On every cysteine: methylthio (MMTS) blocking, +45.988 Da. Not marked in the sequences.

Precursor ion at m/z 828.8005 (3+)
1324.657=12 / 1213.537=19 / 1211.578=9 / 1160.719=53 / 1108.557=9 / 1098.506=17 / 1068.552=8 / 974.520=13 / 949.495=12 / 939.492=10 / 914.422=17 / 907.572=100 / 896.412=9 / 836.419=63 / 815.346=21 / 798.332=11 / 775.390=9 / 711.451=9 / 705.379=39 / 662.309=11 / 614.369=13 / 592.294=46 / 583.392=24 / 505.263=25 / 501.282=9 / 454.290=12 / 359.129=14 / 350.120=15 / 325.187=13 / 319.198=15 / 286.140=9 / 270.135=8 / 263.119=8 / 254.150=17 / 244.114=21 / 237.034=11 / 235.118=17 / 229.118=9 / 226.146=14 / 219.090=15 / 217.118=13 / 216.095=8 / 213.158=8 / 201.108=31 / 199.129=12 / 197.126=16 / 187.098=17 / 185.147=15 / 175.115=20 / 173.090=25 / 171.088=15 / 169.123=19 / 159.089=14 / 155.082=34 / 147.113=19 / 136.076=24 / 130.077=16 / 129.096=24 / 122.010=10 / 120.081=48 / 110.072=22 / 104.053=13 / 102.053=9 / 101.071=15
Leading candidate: SCLITFKPGAFIPGVPVQPVVLR
Posterior probability: 0.90
PTMs: only the fixed ones | Chemical formula: C117H190N28O27S2 | Monoisotopic mass: 2483.3797 Da | Intensity explained: 30% | Bonds covered: 8 of 22 | Protein: Lysophosphatidylcholine acyltransferase 1 (LPCAT1, A0A8V0XY23) | Taxon: Gallus gallus | Measured neutral mass: 2483.380 Da
Peak labels: immonium Q = 101.071 | immonium F = 120.081 | y1 = 175.115 | b2 = 237.034 | internal PGV = 254.150 | internal PVQ = 325.187 | b3 = 350.120 | y8^2+ = 454.290 | y5 = 583.392 | y6 = 711.451 | y8 = 907.572 | y11 = 1160.719 | b11 = 1211.578 | b12 = 1324.657
Another precursor seems to contribute: AEGSDVANAVLDGADCIMLSGETAK, 3+, precursor 828.37. Ions: y1 = 147.113 | y3 = 319.198 | y5 = 505.263 | y6 = 592.294 | y7 = 705.379 | y8 = 836.419 | b10 = 914.422 | y9 = 949.495

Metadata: Biological source: Gallus gallus. Conditions of this sample: strain: specific-pathogen-free White Leghorn; material: spleen; time: 4 days post-infection. Protein digestion was performed with trypsin. Acquisition was done on Q Exactive.